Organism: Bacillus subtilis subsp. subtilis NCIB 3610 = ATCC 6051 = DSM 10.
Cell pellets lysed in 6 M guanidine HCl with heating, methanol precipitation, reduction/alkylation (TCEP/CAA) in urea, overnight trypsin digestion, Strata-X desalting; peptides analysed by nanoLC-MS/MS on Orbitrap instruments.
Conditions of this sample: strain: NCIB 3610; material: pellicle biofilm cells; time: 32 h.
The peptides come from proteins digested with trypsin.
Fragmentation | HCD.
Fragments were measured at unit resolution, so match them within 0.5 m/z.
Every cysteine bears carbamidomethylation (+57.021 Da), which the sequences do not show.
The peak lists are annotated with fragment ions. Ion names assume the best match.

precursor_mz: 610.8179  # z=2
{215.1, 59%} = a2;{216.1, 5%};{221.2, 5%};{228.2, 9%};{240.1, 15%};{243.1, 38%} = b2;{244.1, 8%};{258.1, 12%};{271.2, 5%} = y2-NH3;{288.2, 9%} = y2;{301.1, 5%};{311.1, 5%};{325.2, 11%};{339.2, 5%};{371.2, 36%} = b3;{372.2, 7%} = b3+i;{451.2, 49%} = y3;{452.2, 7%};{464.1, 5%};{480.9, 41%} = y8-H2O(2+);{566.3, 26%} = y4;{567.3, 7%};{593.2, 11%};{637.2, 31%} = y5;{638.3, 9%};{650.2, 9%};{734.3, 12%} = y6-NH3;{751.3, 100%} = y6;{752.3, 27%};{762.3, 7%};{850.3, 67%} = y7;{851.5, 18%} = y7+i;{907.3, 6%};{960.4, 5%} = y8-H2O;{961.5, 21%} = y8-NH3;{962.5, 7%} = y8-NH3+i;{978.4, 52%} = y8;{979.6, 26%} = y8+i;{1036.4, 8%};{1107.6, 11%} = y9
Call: LEQVNADYIR (confident)
Theoretical neutral mass: 1219.6197 Da; Precursor mass error: +1.3 ppm; Intensity explained: 78%; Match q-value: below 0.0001; Protein match: Fructosamine kinase FrlD (frlD, O32153); Neutral mass: 1219.621 Da